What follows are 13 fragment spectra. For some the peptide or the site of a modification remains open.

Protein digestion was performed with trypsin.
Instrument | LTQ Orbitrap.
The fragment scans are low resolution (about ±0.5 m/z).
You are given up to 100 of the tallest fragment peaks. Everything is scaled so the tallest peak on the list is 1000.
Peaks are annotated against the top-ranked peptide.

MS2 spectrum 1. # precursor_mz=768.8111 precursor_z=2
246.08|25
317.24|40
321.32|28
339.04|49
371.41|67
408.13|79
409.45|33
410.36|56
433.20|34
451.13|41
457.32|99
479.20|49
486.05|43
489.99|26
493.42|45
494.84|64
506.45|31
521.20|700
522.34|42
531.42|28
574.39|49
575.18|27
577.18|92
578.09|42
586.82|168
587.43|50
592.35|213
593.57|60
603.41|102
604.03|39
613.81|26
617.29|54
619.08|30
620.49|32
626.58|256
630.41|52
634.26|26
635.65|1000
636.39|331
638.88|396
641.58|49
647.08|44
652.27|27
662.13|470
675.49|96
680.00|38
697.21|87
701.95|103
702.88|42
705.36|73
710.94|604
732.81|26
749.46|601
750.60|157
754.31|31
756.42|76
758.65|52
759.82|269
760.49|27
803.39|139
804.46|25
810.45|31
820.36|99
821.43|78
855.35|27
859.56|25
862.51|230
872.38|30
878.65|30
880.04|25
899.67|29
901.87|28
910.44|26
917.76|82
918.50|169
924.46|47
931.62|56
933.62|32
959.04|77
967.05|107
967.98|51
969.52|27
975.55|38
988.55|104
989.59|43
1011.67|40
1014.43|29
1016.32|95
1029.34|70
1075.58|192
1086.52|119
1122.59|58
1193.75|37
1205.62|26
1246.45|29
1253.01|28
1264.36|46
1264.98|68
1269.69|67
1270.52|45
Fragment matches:
246.08 → y2
317.24 → y3
410.36 → b5-98
433.20 → b4-18
451.13 → b4
521.20 → y5
522.34 → y5 iso1
577.18 → b6-98
578.09 → b6-98 iso1
586.82 → y12-98^2
635.65 → y12^2
636.39 → y6
675.49 → b6
749.46 → y7
750.60 → y7 iso1
759.82 → precursor-18^2
803.39 → b8-98
804.46 → b8-98 iso1
862.51 → y8
918.50 → b9-98
931.62 → y9-98
975.55 → b10-98
988.55 → y10-98
989.59 → y10-98 iso1
1016.32 → b9
1075.58 → y11-98
1086.52 → y10
1122.59 → b11-98
Top candidate: VS(+79.97)PSGS(+79.97)ILDGM(+15.99)AAR
Estimated probability: 99%
Formula: C56H99N17O27P2S
Error: -1.0 ppm

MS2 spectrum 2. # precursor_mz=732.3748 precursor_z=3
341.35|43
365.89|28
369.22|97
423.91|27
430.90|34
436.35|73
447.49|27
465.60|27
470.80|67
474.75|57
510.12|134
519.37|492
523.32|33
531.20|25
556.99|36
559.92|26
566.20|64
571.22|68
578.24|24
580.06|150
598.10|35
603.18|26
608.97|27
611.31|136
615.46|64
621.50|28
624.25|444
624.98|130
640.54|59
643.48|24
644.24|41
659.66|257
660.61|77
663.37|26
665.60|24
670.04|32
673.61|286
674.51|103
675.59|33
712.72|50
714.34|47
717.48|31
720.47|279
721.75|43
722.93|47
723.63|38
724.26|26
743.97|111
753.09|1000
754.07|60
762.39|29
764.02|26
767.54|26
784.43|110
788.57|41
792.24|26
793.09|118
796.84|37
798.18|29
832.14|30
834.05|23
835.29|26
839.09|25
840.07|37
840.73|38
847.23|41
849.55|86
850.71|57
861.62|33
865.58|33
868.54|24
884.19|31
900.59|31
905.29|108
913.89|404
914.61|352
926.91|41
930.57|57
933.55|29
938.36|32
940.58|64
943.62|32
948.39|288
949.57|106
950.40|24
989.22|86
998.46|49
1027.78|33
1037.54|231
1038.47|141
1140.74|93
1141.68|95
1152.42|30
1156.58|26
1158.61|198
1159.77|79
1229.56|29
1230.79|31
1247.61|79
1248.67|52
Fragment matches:
369.22 → b4
519.37 → y9^2
580.06 → b13^2
611.31 → y5
624.25 → y11^2
673.61 → y12^2 or b8-18
720.47 → a9
743.97 → y14-18^2
753.09 → y14^2
793.09 → b17^2
849.55 → b10
850.71 → b10 iso1
913.89 → y18^2
948.39 → b11
989.22 → y20-18^2
1037.54 → y9
1038.47 → y9 iso1
1140.74 → b13-18
1158.61 → b13
1159.77 → b13 iso1
1247.61 → y11
Top candidate: ISPAPPGAGTVPIPTDLPTS(+79.97)AR
Estimated probability: 60%
Competing matches: ISPAPPGAGTVPIPTDLPT(+79.97)SAR [30%]; ISPAPPGAGTVPIPT(+79.97)DLPTSAR [10%]

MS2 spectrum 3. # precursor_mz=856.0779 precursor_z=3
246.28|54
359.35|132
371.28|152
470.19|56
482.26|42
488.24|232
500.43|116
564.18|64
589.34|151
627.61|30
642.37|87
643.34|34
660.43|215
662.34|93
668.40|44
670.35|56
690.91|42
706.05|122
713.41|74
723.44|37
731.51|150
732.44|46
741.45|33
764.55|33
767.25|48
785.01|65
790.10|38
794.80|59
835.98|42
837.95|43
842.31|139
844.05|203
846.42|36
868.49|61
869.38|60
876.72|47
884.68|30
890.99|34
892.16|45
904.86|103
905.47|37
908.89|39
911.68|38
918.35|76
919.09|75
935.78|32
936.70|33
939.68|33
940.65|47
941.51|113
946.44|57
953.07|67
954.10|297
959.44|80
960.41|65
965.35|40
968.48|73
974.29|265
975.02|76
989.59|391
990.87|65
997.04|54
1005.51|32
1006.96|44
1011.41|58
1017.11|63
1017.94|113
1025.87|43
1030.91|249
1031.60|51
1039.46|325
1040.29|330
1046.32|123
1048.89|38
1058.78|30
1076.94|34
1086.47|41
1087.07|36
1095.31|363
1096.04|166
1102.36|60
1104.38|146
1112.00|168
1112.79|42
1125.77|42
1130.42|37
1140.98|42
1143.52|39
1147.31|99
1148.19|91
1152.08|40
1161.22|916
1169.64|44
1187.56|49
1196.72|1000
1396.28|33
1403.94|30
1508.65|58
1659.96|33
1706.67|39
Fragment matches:
246.28 → y2
359.35 → y3
488.24 → y4
589.34 → y5
642.37 → y6-18
660.43 → y6
662.34 → b7
706.05 → b15-98^2
713.41 → y7-18
731.51 → y7
732.44 → y7 iso1
764.55 → y15^2
904.86 → b19-98^2
940.65 → b20-98^2
941.51 → b10-98 or y9-18
953.07 → y18^2
954.10 → b19^2
959.44 → y9
989.59 → b20^2
1039.46 → b10
1040.29 → b21^2
1095.31 → b22-18^2
1104.38 → b22^2
1112.00 → b23-98^2
1152.08 → b23-18^2
1161.22 → b23^2
1169.64 → y11-18
1196.72 → b24^2
1508.65 → b15
Top candidate: AVS(+79.97)GPGLS(+79.97)PLPSGVEVVEAATELAR
Estimated probability: 98%
Formula: C105H178N28O42P2
Error: -0.4 ppm

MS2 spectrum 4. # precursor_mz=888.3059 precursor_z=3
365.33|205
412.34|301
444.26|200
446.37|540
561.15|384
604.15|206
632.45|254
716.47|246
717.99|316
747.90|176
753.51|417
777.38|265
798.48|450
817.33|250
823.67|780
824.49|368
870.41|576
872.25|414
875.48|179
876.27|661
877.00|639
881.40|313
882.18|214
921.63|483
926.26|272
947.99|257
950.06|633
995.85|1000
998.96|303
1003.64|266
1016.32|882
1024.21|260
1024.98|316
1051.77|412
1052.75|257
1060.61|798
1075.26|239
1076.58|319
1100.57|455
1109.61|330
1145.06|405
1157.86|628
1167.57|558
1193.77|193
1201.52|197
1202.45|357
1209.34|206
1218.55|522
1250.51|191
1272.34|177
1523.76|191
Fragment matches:
365.33 → b3
446.37 → y4
604.15 → b11-18^2
632.45 → y6
875.48 → y9
881.40 → b16-98^2
921.63 → b16-18^2
950.06 → y17^2
1016.32 → b18^2
1024.98 → b19-98^2
1051.77 → y20-98^2
1060.61 → b20-98^2
1100.57 → y20^2
1109.61 → b10 or b20^2
Top candidate: HVQVDGEDDNDS(+79.97)DS(+79.97)DAGDDANANK
Estimated probability: 99%
Formula: C95H145N31O55P2
Error: -0.7 ppm

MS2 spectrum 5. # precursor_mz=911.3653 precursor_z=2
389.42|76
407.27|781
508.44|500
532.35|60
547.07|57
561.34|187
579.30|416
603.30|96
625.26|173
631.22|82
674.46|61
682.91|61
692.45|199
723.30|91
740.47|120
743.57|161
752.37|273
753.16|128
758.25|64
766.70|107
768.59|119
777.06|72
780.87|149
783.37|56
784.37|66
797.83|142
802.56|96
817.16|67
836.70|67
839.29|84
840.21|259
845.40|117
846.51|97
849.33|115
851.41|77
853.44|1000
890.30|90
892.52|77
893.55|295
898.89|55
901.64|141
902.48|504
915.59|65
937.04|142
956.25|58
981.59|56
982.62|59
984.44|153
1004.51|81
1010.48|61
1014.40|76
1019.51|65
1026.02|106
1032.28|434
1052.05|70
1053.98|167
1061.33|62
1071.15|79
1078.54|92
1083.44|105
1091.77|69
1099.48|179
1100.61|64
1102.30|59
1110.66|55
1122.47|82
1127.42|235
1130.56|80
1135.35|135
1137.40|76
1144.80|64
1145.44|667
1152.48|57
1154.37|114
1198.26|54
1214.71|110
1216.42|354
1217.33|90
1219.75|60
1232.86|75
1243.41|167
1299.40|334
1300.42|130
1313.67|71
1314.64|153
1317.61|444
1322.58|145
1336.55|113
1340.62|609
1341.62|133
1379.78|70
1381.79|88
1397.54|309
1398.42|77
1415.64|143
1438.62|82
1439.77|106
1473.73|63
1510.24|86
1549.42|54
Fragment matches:
407.27 → y3
508.44 → y4
561.34 → y5-18
579.30 → y5
625.26 → b6-98
674.46 → y6-18
692.45 → y6
723.30 → b6
752.37 → y13-98^2
780.87 → y14-98^2
902.48 → precursor-18^2
984.44 → y8
1032.28 → b9-98
1099.48 → y9
1100.61 → y9 iso1
1102.30 → a9
1145.44 → b10-98
1214.71 → y10
1216.42 → b11-98
1217.33 → b11-98 iso1
1243.41 → b10
1314.64 → b11
1317.61 → b12-98
1340.62 → y12-98
1341.62 → y12-98 iso1
1381.79 → y11
1397.54 → b12-18
1398.42 → b12-18 iso1
1415.64 → b12
1438.62 → y12
Top candidate: YGYGS(+79.97)DDEYIATPYK
Estimated probability: 99%
Formula: C80H109N16O31P
Error: -1.2 ppm

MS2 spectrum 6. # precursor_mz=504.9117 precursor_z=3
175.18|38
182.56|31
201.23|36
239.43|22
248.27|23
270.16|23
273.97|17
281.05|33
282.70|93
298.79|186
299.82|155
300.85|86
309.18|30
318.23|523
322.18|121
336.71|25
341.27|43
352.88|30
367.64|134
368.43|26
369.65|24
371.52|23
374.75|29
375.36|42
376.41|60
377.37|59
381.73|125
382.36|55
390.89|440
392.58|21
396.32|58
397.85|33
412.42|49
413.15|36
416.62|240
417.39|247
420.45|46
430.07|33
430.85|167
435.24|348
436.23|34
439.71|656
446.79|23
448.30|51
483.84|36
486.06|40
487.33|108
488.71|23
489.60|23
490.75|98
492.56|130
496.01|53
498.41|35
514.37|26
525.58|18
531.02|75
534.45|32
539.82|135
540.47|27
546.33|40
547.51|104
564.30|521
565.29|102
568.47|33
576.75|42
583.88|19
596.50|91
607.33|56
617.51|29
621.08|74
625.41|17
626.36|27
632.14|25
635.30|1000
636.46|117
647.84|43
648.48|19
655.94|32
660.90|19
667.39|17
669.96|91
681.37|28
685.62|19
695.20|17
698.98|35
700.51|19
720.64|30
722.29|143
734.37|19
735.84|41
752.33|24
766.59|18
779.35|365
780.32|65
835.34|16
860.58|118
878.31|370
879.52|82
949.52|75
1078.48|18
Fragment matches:
175.18 → y1
270.16 → b2
282.70 → y4^2
318.23 → y5^2
322.18 → y2
341.27 → b7-98^2
367.64 → y6^2
390.89 → b8-98^2
430.85 → b8-18^2
435.24 → y3
436.23 → y3 iso1
439.71 → b8^2
490.75 → b10-98^2
539.82 → b10^2
547.51 → b11-98^2
564.30 → y4
565.29 → y4 iso1
596.50 → b11^2
607.33 → b5
635.30 → y5
636.46 → y5 iso1
669.96 → b12^2 or y12-18^2
681.37 → b7-98
722.29 → b6
734.37 → y6
779.35 → b7
780.32 → b7 iso1
878.31 → b8
949.52 → b9
1078.48 → b10
Top candidate: RLS(+79.97)GLDGVAELM(+15.99)R
Estimated probability: 99%
Formula: C59H106N19O23PS
Error: -2.3 ppm

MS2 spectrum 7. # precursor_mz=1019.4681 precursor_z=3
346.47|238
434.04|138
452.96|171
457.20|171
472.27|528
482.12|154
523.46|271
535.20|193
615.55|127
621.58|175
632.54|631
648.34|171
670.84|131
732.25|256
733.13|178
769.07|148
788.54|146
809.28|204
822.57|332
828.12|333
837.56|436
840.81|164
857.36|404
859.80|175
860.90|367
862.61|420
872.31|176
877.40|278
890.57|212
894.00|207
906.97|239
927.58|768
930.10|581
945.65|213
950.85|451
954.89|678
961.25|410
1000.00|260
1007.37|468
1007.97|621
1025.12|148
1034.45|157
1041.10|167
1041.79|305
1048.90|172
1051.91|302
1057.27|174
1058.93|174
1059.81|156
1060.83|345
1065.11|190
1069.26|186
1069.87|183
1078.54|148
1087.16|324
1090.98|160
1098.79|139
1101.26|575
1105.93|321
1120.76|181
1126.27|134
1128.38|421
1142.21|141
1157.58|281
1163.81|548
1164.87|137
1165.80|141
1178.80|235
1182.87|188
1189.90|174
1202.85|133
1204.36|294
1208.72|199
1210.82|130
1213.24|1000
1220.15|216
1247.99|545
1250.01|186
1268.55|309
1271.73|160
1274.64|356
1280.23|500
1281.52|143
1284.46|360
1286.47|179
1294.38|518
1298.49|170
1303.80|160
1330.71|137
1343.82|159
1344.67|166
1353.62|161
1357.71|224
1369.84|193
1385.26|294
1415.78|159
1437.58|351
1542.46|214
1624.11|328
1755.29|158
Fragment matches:
472.27 → y4
632.54 → y5
732.25 → b7
927.58 → y8
950.85 → y19^2
1041.79 → y9
1065.11 → b23-98^2
1128.38 → y10
1157.58 → b11
1213.24 → b25^2
1303.80 → y26^2
Top candidate: YSLSGS(+79.97)GVNLVAAGEGGEEASNPVVC(+57.02)PDIK
Estimated probability: 30%
Competing matches: YSLS(+79.97)GSGVNLVAAGEGGEEASNPVVC(+57.02)PDIK [30%]; YS(+79.97)LSGSGVNLVAAGEGGEEASNPVVC(+57.02)PDIK [25%]

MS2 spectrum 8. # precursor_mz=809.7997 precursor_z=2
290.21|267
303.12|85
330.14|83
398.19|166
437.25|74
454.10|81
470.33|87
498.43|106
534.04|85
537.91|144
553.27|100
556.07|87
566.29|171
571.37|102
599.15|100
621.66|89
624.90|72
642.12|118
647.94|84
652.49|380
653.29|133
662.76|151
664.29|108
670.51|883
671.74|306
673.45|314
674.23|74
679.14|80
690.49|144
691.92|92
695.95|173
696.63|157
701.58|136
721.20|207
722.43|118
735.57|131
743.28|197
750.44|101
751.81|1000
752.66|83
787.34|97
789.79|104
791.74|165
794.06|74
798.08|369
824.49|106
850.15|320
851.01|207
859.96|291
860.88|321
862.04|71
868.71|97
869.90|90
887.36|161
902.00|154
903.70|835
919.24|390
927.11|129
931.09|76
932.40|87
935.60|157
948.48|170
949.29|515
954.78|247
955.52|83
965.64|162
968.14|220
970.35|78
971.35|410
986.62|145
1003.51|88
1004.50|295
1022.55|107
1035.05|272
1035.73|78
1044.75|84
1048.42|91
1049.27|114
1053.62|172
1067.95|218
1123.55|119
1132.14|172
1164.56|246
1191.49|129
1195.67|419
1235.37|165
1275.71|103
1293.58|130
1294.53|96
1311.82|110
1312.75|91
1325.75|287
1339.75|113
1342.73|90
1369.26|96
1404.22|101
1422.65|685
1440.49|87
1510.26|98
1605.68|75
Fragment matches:
290.21 → y2-18
437.25 → y3
454.10 → b4-18
553.27 → b5-18
566.29 → y4
571.37 → b5
652.49 → b6-18
670.51 → b6
931.09 → y7-18
948.48 → b8-18
949.29 → y7
955.52 → b9-98
1048.42 → y8
1053.62 → b9
1164.56 → b10-18
1235.37 → y11-98
1293.58 → b11-18
1342.73 → b12-98
1422.65 → b12-18
1440.49 → b12
Top candidate: ERGEVVT(+79.97)DSEEEC(+57.02)
Estimated probability: 80%
Competing matches: ERGEVVTDS(+79.97)EEEC(+57.02) [20%]

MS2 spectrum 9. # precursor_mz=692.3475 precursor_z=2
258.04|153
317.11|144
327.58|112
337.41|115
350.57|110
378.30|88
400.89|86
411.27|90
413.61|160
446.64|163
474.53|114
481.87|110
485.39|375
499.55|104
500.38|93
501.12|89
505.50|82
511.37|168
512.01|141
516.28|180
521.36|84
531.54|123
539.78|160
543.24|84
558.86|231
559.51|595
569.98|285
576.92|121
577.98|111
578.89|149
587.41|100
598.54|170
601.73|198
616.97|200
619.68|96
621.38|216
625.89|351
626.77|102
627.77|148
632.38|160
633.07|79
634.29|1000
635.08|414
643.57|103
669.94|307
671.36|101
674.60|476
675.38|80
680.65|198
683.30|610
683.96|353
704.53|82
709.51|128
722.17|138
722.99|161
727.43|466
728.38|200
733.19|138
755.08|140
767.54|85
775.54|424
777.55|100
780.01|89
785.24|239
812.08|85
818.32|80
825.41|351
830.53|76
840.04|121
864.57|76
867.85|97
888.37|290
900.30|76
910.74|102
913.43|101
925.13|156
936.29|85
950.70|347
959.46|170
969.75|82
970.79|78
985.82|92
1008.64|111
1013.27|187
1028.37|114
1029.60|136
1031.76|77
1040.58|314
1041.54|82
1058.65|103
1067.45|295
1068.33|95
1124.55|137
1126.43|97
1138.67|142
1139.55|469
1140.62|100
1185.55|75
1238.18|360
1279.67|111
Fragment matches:
258.04 → b2
317.11 → y3
485.39 → b9-98^2
511.37 → b5-98
559.51 → y5
633.07 → y11-18^2
643.57 → precursor-98^2
674.60 → y6
683.30 → precursor-18^2
727.43 → b7-98
728.38 → b7-98 iso1
775.54 → y7
825.41 → b7
888.37 → y8
959.46 → y9
1040.58 → b10-98
1041.54 → b10-98 iso1
1067.45 → b9
1068.33 → b9 iso1
1126.43 → y10
1138.67 → b10
1139.55 → b11-98
1140.62 → b11-98 iso1
Top candidate: TRS(+79.97)ALTDLEAVK
Estimated probability: 70%
Competing matches: T(+79.97)RSALTDLEAVK [30%]

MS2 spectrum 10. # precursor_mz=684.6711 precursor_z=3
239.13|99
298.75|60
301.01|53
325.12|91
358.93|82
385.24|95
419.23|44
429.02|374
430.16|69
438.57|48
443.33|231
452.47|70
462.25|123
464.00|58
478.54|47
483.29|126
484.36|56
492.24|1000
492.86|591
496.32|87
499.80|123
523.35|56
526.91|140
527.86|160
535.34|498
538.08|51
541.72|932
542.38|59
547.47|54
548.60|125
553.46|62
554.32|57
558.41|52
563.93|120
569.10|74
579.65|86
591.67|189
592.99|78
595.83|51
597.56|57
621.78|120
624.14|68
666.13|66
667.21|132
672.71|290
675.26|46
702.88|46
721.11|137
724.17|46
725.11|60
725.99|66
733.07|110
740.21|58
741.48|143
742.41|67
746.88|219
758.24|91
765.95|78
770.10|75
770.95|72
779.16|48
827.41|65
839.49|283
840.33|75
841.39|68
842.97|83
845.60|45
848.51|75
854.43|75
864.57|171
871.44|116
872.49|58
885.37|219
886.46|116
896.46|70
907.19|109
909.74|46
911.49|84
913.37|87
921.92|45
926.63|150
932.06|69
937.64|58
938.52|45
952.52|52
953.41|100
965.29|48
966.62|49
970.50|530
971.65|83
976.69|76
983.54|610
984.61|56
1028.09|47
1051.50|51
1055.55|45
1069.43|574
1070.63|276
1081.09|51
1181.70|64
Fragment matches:
443.33 → y9-98^2
462.25 → y4
492.24 → y9^2
535.34 → b11^2
541.72 → y10^2
591.67 → y11^2
746.88 → b16-98^2
758.24 → b8
854.43 → b9-17
871.44 → b9
872.49 → b9 iso1
885.37 → y9-98
926.63 → y18^2
983.54 → y9
1069.43 → b11
1070.63 → b11 iso1
1181.70 → y11
Top candidate: LSDASLGNIVVPSGS(+79.97)LETGR
Estimated probability: 70%
Competing matches: LSDASLGNIVVPS(+79.97)GSLETGR [20%]

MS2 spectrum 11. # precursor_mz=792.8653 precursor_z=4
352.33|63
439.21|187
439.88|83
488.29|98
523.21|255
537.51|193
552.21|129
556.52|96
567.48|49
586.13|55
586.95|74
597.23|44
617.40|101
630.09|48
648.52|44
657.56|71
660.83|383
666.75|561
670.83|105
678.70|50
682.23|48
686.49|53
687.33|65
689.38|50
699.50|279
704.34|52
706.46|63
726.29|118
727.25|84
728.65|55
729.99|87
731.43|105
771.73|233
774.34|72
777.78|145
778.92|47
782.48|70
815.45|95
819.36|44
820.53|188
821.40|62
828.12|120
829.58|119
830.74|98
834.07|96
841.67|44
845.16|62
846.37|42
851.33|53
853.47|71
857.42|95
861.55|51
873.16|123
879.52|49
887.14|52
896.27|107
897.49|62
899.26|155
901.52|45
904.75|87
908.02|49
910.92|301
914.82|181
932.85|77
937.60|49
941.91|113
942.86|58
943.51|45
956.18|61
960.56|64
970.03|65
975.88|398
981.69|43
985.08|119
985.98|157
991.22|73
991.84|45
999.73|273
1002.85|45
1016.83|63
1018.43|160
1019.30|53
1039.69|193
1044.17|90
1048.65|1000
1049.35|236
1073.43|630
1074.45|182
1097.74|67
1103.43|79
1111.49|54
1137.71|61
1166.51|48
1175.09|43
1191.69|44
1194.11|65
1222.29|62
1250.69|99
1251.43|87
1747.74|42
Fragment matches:
352.33 → b6^2
439.21 → y3
488.29 → b10-98^2
537.51 → b10^2
552.21 → y4
556.52 → y10^2
657.56 → b14-98^2
670.83 → b13^2
729.99 → y15-98^2
820.53 → y7
821.40 → y7 iso1
857.42 → b17^2
879.52 → y17^2
914.82 → y18^2
960.56 → b9
985.08 → b20-18^2
999.73 → y21-98^2 or y20^2
1039.69 → y21-18^2
1048.65 → y21^2
1073.43 → b10
1074.45 → b10 iso1
1097.74 → b23-98^2
1111.49 → y10
Top candidate: ALLS(+79.97)HTLSGIPVAASNTSEGAM(+15.99)SGPGNIS(+79.97)PR
Estimated probability: 45%
Competing matches: ALLSHTLS(+79.97)GIPVAASNTSEGAM(+15.99)SGPGNIS(+79.97)PR [30%]; ALLSHT(+79.97)LSGIPVAASNTSEGAM(+15.99)SGPGNIS(+79.97)PR [25%]

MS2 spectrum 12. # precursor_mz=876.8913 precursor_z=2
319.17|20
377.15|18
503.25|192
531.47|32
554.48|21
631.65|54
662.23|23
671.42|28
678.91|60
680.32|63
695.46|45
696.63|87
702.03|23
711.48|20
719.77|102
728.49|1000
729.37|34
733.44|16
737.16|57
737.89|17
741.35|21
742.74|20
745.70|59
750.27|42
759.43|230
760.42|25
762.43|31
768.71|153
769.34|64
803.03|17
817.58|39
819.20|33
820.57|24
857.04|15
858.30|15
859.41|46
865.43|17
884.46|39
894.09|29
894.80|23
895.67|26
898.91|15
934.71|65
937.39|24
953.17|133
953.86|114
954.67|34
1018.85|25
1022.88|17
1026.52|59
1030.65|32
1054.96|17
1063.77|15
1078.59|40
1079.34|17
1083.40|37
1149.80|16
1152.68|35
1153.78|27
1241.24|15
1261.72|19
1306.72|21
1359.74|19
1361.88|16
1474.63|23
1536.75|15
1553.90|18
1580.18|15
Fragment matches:
503.25 → y5
719.77 → y13-18^2 or y7-98
728.49 → y14-98^2
768.71 → y14-18^2
817.58 → y7
1078.59 → y9
1152.68 → b11-98
1153.78 → b11-98 iso1
1261.72 → y12-98
Top candidate: AQPPPLANM(+15.99)FS(+79.97)PSSGR
Estimated probability: 95%
Formula: C72H114N21O26PS
Error: -1.2 ppm

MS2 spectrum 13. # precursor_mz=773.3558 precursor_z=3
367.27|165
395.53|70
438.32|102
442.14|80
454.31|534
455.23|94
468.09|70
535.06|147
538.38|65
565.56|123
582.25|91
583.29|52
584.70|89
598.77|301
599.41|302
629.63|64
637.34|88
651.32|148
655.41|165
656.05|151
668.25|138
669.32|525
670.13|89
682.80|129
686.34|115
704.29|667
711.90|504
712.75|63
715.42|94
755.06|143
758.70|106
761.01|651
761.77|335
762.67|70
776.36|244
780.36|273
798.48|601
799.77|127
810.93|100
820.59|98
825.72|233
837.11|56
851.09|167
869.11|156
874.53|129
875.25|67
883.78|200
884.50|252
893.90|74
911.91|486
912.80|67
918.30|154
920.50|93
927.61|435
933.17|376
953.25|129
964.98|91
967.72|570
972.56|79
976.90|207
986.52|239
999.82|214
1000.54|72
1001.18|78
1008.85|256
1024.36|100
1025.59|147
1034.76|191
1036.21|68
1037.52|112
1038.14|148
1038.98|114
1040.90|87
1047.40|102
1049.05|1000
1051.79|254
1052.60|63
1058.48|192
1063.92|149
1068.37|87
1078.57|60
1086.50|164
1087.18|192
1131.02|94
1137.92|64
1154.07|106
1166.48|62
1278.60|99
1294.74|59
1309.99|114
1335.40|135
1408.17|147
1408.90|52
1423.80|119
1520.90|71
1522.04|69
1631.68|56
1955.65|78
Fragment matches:
367.27 → y3
454.31 → y4
455.23 → y4 iso1
535.06 → b10-98^2
538.38 → b4
582.25 → y5
598.77 → b11-98^2
651.32 → b5
655.41 → b12-98^2
668.25 → b6-98
669.32 → y6
670.13 → y6 iso1
704.29 → b12^2
711.90 → b13-98^2
761.01 → b13^2
780.36 → y7-18
798.48 → y7
825.72 → b14^2 or y15-18^2
869.11 → b15^2
920.50 → b8-18
927.61 → b17-98^2
933.17 → b16^2
967.72 → b17-18^2
976.90 → b17^2
1037.52 → b19-98^2
1049.05 → b18-18^2
1086.50 → b19^2
1166.48 → b10
1294.74 → b11
1520.90 → b13
1522.04 → b13 iso1
1631.68 → b14-18
Top candidate: (+42.01)-S(+79.97)DGRLDATLDQLIESQSYGK
Estimated probability: 75%
Competing matches: (+42.01)-SDGRLDAT(+79.97)LDQLIESQSYGK [25%]